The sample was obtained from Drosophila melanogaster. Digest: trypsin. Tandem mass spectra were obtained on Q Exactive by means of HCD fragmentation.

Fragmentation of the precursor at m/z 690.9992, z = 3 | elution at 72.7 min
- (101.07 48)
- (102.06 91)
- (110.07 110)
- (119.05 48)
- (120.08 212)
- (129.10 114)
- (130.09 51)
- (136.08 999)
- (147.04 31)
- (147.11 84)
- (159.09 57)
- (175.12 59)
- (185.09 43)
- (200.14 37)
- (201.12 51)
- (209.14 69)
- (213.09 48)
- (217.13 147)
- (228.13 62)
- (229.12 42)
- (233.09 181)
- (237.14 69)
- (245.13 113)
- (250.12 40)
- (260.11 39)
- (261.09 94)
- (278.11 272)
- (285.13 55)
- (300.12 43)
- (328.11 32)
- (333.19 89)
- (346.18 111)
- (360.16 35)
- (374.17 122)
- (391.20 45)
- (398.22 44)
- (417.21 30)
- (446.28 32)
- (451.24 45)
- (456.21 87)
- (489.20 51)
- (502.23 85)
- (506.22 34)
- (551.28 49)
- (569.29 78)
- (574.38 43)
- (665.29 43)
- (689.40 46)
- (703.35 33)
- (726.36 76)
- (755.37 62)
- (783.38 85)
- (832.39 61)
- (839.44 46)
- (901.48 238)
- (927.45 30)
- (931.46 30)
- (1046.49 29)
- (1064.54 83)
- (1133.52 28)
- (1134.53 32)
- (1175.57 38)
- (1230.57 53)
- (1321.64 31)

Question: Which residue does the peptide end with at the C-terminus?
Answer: It is lysine (K).

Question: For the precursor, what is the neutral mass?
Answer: Applying (m/z − 1.00728) × 3 yields 2069.976 Da.

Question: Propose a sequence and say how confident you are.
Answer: YNLDPFEQYPDDKLWK (99%)

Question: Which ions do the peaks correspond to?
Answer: 101.07 [immonium Q]; 102.06 [immonium E]; 120.08 [immonium F]; 129.10 [y1-H2O]; 130.09 [y1-NH3]; 136.08 [immonium Y]; 147.11 [y1]; 159.09 [immonium W]; 185.09 [internal-DP-CO]; 200.14 [internal-NL-CO]; 201.12 [internal-LD-CO]; 213.09 [internal-DP]; 217.13 [internal-PF-CO]; 228.13 [internal-NL]; 229.12 [internal-LD]; 245.13 [internal-PF]; 250.12 [a2]; 261.09 [b2-NH3]; 278.11 [b2]; 328.11 [internal-PDD]; 333.19 [y2]; 360.16 [internal-DPF]; 374.17 [b3-NH3]; 391.20 [b3]; 446.28 [y3]; 451.24 [y7++]; 456.21 [internal-PDDK]; 489.20 [b4-NH3]; 502.23 [internal-PFEQ]; 506.22 [b4]; 569.29 [internal-PDDKL]; 665.29 [internal-PFEQY]; 689.40 [y5]; 755.37 [internal-PDDKLW]; 783.38 [y12++]; 901.48 [y7]; 1064.54 [y8]; 1175.57 [y9-NH3]; 1321.64 [y10]

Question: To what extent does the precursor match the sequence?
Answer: The computed m/z is 690.9984; the error is therefore +1.1 ppm.

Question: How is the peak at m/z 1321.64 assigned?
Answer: The annotation at m/z 1321.64 is y10, which stands for the last 10 residues (EQYPDDKLWK), charge 1+.

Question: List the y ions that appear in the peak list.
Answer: y1, y2, y3, y5, y7, y8, y10 and y12.

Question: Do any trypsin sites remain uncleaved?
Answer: missed=1; after K13.